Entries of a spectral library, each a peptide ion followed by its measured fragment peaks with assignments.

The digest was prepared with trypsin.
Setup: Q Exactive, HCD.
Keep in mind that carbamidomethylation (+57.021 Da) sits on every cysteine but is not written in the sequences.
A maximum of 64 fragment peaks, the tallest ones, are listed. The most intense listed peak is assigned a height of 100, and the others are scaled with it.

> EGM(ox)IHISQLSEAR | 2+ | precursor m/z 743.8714
[711.871,100%] parent-CH4SO++
[734.865,88%] parent-H2O++
[790.406,86%] y7+
[702.866,62%]
[903.491,50%] y8+
[1040.550,41%] y9+
[520.779,38%] y9++
[177.102,31%]
[246.156,31%] y2+
[334.107,25%] b3+
[584.249,24%] b5+
[697.335,23%] b6+
[430.230,22%]
[120.081,21%]
[175.119,18%] y1+
[679.346,17%] y12++
[316.097,13%] b3-H2O+
[110.072,12%] imm H
[462.230,12%] y4+
[689.350,12%]
[204.134,11%]
[129.102,11%]
[520.253,11%] b5-CH4SO+
[136.076,11%]
[566.234,11%] b5-H2O+
[199.180,10%]
[633.335,9%] b6-CH4SO+
[251.151,9%] int IH
[913.418,9%]
[556.254,9%] a5+
[961.945,9%]
[577.324,8%] y10++
[1153.636,8%] y10+
[575.319,8%] y5+
[709.660,8%]
[736.352,8%]
[559.323,8%]
[147.113,7%]
[669.341,7%] a6+
[645.964,7%]
[630.818,7%]
[726.365,6%]
[860.383,6%]
[1260.624,6%]
[658.390,6%]
[1063.505,6%]
[650.840,5%] y11++
[687.354,5%]
[227.176,5%]
[660.974,5%]
[132.081,5%]
[1036.485,5%]
[359.205,5%]
[291.146,5%]
[430.690,5%]
[217.133,5%]
[233.129,5%]
[709.999,5%]
[630.317,5%]
[602.314,5%]
[660.641,5%]
[1241.588,5%] b11+
[447.192,5%] b4+
[941.926,4%]
Estimated confidence: 99%

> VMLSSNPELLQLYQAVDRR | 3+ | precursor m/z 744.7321
[1001.541,100%] y17++
[944.998,69%] y16++
[203.121,52%] a2+
[958.583,52%]
[800.945,46%] y13++
[155.118,38%]
[957.583,38%]
[173.129,36%]
[231.116,35%] b2+
[901.483,29%] y15++
[715.456,28%]
[845.501,28%]
[844.499,28%]
[1172.679,23%]
[201.124,20%]
[714.453,18%]
[430.192,16%]
[1057.655,16%]
[857.966,15%] y14++
[412.183,15%]
[331.220,14%] y2+
[956.580,14%]
[940.494,13%]
[544.349,13%]
[843.500,12%]
[175.119,12%] y1+
[1048.548,12%]
[1171.674,12%]
[1056.652,11%]
[939.997,11%]
[825.537,10%]
[1067.062,10%] y18++
[244.130,10%]
[1147.621,10%]
[157.097,10%]
[374.241,9%]
[331.125,9%]
[826.522,8%]
[226.119,8%]
[855.426,8%]
[412.256,8%]
[274.102,8%]
[369.214,7%]
[1387.771,7%]
[297.157,7%]
[1243.719,7%]
[217.137,7%]
[734.917,7%]
[183.149,6%]
[1110.627,6%]
[282.181,6%]
[831.968,6%]
[159.077,6%]
[1662.933,6%]
[1075.110,6%]
[459.269,6%]
[992.538,6%] y17-H2O++
[1146.145,6%]
[827.505,6%]
[687.892,6%] y11++
[211.145,6%]
[939.493,6%]
[501.268,5%]
[896.509,5%]
Estimated confidence: 99%